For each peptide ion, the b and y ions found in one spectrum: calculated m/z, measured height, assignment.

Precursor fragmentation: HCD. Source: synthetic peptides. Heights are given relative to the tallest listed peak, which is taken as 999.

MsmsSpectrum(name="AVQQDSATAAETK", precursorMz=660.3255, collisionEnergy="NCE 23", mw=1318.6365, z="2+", mz=[147.113,171.113,248.160,299.171,377.203,427.230,448.240,519.277,542.257,575.273,620.325,624.807,629.289,691.362,778.394,893.421,1021.480,1149.538], intensity=[52,188,118,344,113,62,104,88,93,999,126,56,79,102,163,214,433,117], annotation=["y1","b2","y2","b3","y3","b4","y4","y5","b5","y11(2+)","y6","y12(2+)","b6","y7","y8","y9","y10","y11"])

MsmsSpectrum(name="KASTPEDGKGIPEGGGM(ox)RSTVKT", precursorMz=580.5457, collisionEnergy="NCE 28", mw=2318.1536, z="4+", mz=[120.066,248.160,388.219,412.540,486.243,505.258,530.947,542.785,569.289,618.306,644.655,691.341,703.359,707.348,729.341,731.027,734.039,966.478], intensity=[335,139,131,154,142,184,297,300,123,898,446,999,294,331,334,372,328,148], annotation=["y1","y2","b4","y12(3+)","b10(2+)","y10(2+)","y16(3+)","b11(2+)","y17(3+)","y12(2+)","y19(3+)","b21(3+)","y14(2+)","y21(3+)","b7","y22(3+)","b22(3+)","y19(2+)"])

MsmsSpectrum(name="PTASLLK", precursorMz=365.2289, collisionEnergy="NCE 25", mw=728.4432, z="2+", mz=[147.113,260.197,470.261,583.345], intensity=[999,895,210,834], annotation=["y1","y2","b5","b6"])

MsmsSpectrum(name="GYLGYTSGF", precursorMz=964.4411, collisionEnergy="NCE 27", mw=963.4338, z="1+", mz=[166.086,221.092,223.108,310.140,334.176,391.198,411.187,554.261,574.251,631.272,655.309,742.341,744.356,799.362], intensity=[165,605,436,646,715,999,847,711,426,336,493,264,559,180], annotation=["y1","b2","y2","y3","b3","b4","y4","b5","y5","y6","b6","b7","y7","b8"])

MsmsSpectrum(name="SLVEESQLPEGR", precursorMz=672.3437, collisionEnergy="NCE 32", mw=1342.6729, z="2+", mz=[175.119,201.123,232.140,300.192,361.183,429.234,458.230,458.236,558.277,571.320,645.309,699.378,773.368,786.410,886.452,915.453,1044.496,1143.564], intensity=[38,831,185,181,34,80,999,999,39,322,23,161,16,527,23,459,675,264], annotation=["y1","b2","y2","b3","y3","b4","y8(2+)","y4","b5","y5","b6","y6","b7","y7","b8","y8","y9","y10"])

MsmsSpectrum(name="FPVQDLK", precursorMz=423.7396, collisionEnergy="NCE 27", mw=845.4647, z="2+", mz=[147.113,245.128,260.197,301.679,344.197,350.205,375.224,503.282,587.282,602.351,699.404], intensity=[169,92,504,29,25,999,35,135,297,327,448], annotation=["y1","b2","y2","y5(2+)","b3","y6(2+)","y3","y4","b5","y5","y6"])

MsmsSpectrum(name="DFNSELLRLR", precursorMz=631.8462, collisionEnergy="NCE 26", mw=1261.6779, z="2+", mz=[175.119,263.103,288.203,335.740,377.146,443.777,444.304,464.178,488.248,500.799,557.388,574.333,593.220,670.472,706.304,799.515,886.547,975.489,1088.573], intensity=[102,42,30,34,22,22,8,18,5,53,9,999,9,25,7,7,10,39,66], annotation=["y1","b2","y2","y5(2+)","b3","y7(2+)","y3","b4","b8(2+)","y8(2+)","y4","y9(2+)","b5","y5","b6","y6","y7","b8","b9"])